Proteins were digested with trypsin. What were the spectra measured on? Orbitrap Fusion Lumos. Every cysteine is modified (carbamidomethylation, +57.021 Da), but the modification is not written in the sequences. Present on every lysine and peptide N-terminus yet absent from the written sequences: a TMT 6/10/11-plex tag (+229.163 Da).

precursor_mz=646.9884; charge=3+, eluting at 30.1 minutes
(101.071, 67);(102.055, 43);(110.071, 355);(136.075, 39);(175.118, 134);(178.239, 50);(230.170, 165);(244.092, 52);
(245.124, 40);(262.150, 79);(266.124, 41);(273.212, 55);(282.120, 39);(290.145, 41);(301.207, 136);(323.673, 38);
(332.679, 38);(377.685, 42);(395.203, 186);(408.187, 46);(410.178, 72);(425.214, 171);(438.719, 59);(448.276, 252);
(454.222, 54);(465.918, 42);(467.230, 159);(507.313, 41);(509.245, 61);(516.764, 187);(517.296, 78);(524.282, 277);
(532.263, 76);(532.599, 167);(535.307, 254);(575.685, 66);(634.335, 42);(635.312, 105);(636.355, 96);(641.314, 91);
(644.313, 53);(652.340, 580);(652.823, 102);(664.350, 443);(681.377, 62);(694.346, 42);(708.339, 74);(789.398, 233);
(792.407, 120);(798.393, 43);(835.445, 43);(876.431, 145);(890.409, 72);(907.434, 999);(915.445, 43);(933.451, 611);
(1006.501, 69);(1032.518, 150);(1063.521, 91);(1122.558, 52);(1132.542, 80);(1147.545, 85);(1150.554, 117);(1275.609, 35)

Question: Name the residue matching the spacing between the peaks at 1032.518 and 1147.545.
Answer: The distance between the peaks is 115.027, which fits the residue mass of aspartate (D), 115.027.

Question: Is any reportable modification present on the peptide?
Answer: No, there is none to report.

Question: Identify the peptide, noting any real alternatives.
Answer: AFSEQDVGSHQVYSR (99%)

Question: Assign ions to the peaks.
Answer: 101.071 Imm-Q, 102.055 Imm-E, 110.071 Imm-H, 136.075 Imm-Y, 175.118 y1, 230.170 cleaved tag, 244.092 int. QD, 245.124 y2-NH3, 262.150 y2, 266.124 int. HQ, 273.212 a1, 282.120 int. GSH, 301.207 b1, 395.203 y6 2+, 408.187 y3-NH3, 410.178 int. GSHQ, 425.214 y3, 438.719 y7 2+, 448.276 b2, 467.230 y8 2+, 507.313 a3, 516.764 y9 2+, 517.296 b3-H2O, 524.282 y4, 535.307 b3, 634.335 y5-H2O, 635.312 y5-NH3, 636.355 a4, 641.314 parent-NH3 3+, 644.313 b10 2+, 652.340 y5, 664.350 b4, 708.339 b11 2+, 789.398 y6, 792.407 b5, 876.431 y7, 890.409 b6-NH3, 907.434 b6, 915.445 y8-H2O, 933.451 y8, 1006.501 b7, 1032.518 y9, 1063.521 b8, 1122.558 a9, 1132.542 b9-H2O, 1147.545 y10, 1150.554 b9, 1275.609 y11

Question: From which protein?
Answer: CD34 molecule (CD34, A0ABI7W8G8), residues 295 to 309.

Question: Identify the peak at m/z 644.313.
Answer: At m/z 644.313: b10 2+, corresponding to the first 10 residues (AFSEQDVGSH), charge 2+.